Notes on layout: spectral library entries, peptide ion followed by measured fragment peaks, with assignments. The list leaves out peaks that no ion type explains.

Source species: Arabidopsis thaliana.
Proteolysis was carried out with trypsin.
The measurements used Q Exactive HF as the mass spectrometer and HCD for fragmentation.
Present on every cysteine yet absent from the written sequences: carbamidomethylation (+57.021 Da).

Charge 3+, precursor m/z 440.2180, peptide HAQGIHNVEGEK
- 101.071 (22) immonium Q
- 102.056 (42) immonium E
- 110.072 (1000) immonium H
- 129.102 (357) y1-H2O
- 130.086 (184) y1-NH3
- 147.113 (171) y1
- 181.108 (43) a2
- 209.105 (111) b2
- 252.108 (37) internal HN
- 257.125 (20) internal AQG
- 322.667 (140) b6++
- 333.175 (83) y3
- 379.689 (229) b7++
- 394.183 (86) b4
- 406.700 (106) y7++
- 429.221 (58) b8++
- 434.222 (57) parent-H2O+++
- 444.211 (20) y4-H2O
- 462.221 (65) y4
- 479.272 (60) a5
- 493.745 (38) b9++
- 507.269 (152) b5
- 522.255 (47) b10++
- 547.272 (40) y10-NH3++
- 561.287 (59) y5
- 586.783 (50) b11++
- 591.304 (76) y11++
- 644.326 (20) b6
- 675.332 (148) y6
- 812.382 (39) y7
Assignment confidence: 0.90

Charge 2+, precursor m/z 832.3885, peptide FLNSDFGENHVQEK
- 110.072 (423) immonium H
- 120.081 (644) immonium F
- 129.102 (96) y1-H2O
- 130.086 (57) y1-NH3
- 147.113 (214) y1
- 202.082 (159) internal NS
- 228.134 (48) internal LN
- 233.165 (1000) a2
- 261.160 (492) b2
- 276.155 (139) y2
- 299.100 (38) internal NSD-H2O
- 317.109 (191) internal NSD
- 375.201 (274) b3
- 386.202 (183) y3-H2O
- 387.186 (175) y3-NH3
- 404.213 (212) y3
- 464.175 (47) internal NSDF
- 503.283 (178) y4
- 544.263 (60) y9++
- 577.259 (90) b5
- 640.340 (56) y5
- 645.292 (77) y11++
- 693.807 (48) y12-NH3++
- 702.315 (377) y12++
- 754.380 (93) y6
- 758.861 (79) y13++
- 940.450 (434) y8
- 1087.518 (369) y9
- 1202.549 (286) y10
- 1260.555 (89) b11
- 1289.580 (296) y11
- 1386.582 (141) y12-NH3
- 1388.619 (75) b12
- 1403.621 (415) y12
Assignment confidence: 0.99